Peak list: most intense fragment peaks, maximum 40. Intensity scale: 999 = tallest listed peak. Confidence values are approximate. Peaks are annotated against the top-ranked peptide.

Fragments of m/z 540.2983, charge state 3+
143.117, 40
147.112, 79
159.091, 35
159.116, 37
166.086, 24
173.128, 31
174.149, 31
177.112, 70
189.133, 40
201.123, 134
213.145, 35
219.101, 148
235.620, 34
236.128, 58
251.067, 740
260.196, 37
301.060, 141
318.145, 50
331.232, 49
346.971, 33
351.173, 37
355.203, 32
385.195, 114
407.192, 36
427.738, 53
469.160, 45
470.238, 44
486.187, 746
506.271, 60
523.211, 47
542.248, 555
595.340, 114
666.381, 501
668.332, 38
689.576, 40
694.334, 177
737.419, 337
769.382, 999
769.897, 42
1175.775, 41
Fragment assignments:
mz,ion
147.112,y1 +K
260.196,y2 +L
331.232,y3 +A
595.340,y5 +YT
666.381,y6 +A
737.419,y7 +A
355.203,b3 +TPR
470.238,b4 +D
235.620,b4²⁺
769.382,b7 +LAD
385.195,b7²⁺
407.192,AAYT internal
668.332,PRDLAD internal
Best match: TPRDLADLAAYTALK - 99%
Modifications: none; Theoretical neutral mass: 1617.8726 Da; Error: +0.3 ppm; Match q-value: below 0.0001; From protein: Laminin subunit alpha-5 (LAMA5, O15230); Residues: 2749-2763; Species: Homo sapiens; Residues the ladder does not order: T1-R3, L5-D7, Y11-T12

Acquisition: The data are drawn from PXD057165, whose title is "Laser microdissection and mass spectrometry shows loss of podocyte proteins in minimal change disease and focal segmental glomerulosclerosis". Biological source: Homo sapiens. Experimental condition: material: kidney glomeruli (laser-microdissected, FFPE biopsy); clinical group: membranous nephropathy. Peptides were generated by digestion with trypsin. Measured on Q Exactive.